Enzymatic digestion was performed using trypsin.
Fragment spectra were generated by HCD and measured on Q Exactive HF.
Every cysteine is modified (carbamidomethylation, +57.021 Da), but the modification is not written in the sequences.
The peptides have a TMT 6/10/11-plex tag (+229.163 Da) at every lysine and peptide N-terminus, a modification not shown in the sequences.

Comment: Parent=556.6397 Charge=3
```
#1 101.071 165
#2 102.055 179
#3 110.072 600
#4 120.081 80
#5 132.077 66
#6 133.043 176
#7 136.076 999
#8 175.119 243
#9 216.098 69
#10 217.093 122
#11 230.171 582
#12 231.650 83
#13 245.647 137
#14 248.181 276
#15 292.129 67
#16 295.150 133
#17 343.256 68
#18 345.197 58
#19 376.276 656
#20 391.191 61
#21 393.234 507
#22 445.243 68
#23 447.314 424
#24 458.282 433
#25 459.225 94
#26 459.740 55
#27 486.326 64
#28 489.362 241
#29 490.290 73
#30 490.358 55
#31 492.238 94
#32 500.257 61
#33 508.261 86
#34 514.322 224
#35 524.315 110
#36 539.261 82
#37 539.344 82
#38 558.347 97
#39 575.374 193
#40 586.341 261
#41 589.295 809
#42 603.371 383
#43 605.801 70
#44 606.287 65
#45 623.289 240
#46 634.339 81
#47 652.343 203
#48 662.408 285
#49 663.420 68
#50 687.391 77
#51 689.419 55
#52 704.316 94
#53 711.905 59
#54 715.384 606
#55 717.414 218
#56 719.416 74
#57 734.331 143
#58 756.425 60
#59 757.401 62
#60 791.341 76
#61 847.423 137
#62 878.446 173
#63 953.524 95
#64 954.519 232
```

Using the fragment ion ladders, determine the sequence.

The precursor sits at m/z 556.6397 with charge 3+, so the neutral mass is 1666.897 Da.

y series, reading in from the C-terminus, initial value water plus a proton (19.018):
y1 376.276: +357.258 = K(+229.16)
y2 447.314: +71.038 = A
y3 575.374: +128.060 = Q
y4 662.408: +87.034 = S
y6 953.524: +291.116 = perhaps Q + Y (order unknown)
How far from the last y ion to MH+? 714.38 = an unresolved gap

b series from the N-terminal end, starting value H+ (1.007):
b1 345.197: +344.190 = D with the terminal +229.16
b2 458.282: +113.085 = L/I
b3 586.341: +128.059 = Q
b4 715.384: +129.043 = possibly E
b5 878.446: +163.062 = Y

Across the two ladders, b 878.446 to the complement of y 662.408: 128.06 = Q

Partial sequence: DLQ(129.043 Da)YQSQAK. L = Leu or Ile.

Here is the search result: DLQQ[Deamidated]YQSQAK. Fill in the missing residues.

Q[Deamidated] weighs 129.043, for the gap of 129.043.
Calculated mass 1666.893 Da; observed 1666.897 Da.

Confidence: 98%
Fragment annotation:
imm. Q	101.07
imm. Y	136.08
tag ion	230.17
b1	345.20
y1	376.28
y2	447.31
b2	458.28
a3	558.35
y3	575.37
b3	586.34
y4	662.41
a4	687.39
b4	715.38
b5	878.45
y6	953.52